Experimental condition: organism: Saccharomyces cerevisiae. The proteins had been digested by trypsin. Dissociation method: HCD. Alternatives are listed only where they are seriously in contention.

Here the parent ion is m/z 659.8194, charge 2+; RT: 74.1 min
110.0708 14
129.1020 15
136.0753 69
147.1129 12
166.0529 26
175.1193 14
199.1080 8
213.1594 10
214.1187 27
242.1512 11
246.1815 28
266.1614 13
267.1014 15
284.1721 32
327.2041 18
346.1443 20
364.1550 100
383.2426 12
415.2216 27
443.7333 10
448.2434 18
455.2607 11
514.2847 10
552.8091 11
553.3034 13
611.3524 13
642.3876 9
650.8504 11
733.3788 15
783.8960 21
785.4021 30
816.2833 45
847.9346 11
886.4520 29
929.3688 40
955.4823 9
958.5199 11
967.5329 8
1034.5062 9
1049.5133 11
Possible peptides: {"VNLQISDGQPTM[Oxidation]": "99%"}
Molecular formula: C54H91N15O21S; Monoisotopic mass: 1317.6235 Da; Precursor mass error: +0.6 ppm; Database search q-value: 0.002; Cleavage: one end was not made by the enzyme; Stretches of unproven order: V1-N2, I5-Q9
Peak annotations: 364.1550 [y3] | 214.1187 [b2] | 166.0529 [y1] | 346.1443 [y3-H2O] | 327.2041 [b3] | 267.1014 [y2] | 455.2607 [b4] | 955.4823 [b9]